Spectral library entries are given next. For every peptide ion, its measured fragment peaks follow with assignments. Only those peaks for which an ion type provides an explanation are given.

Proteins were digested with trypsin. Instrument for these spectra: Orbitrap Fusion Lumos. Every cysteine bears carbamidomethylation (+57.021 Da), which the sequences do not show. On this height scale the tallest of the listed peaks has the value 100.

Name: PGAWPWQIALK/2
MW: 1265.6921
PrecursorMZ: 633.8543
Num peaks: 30
127.087 5 a2+
129.066 12 int GA
129.102 23 y1-H2O+
130.086 14 y1-NH3+
147.113 32 y1+
155.081 34 b2+
159.092 25 immonium W
185.129 4 int IA
198.124 6 a3+
226.119 84 b3+
256.144 4 int WP-CO
260.197 11 y2+
284.139 9 int WP
315.143 4 int WQ
331.234 10 y3+
384.203 41 a4+
412.199 54 b4+
428.259 6 y7++
444.319 10 y4+
525.282 17 int PWQI
572.376 7 y5+
596.321 23 int PWQIA
709.403 12 int PWQIAL
758.453 10 y6+
823.386 8 b7+
855.509 100 y7+
1007.506 4 b9+
1041.586 16 y8+
1112.623 10 y9+
1169.647 18 y10+
ID confidence: 99%

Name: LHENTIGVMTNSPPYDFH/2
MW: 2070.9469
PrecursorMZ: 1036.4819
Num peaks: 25
156.077 41 y1+
285.135 6 y2-H2O+
303.146 25 y2+
358.178 7 int PPY
376.150 10 int PYD
381.152 5 int HEN
418.172 11 y3+
445.208 4 int SPPY
473.203 44 int PPYD
482.199 4 int HENT
523.216 4 int PYDF
577.274 5 b5-H2O+
620.273 14 int PPYDF
678.288 21 y5+
757.333 10 y6-H2O+
775.341 100 y6+
862.373 18 y7+
864.456 13 b8+
976.413 6 y8+
995.493 7 b9+
1077.464 9 y9+
1208.503 11 y10+
1279.614 4 b12-H2O+
1280.594 4 b12-NH3+
1297.611 5 b12+
ID confidence: 98%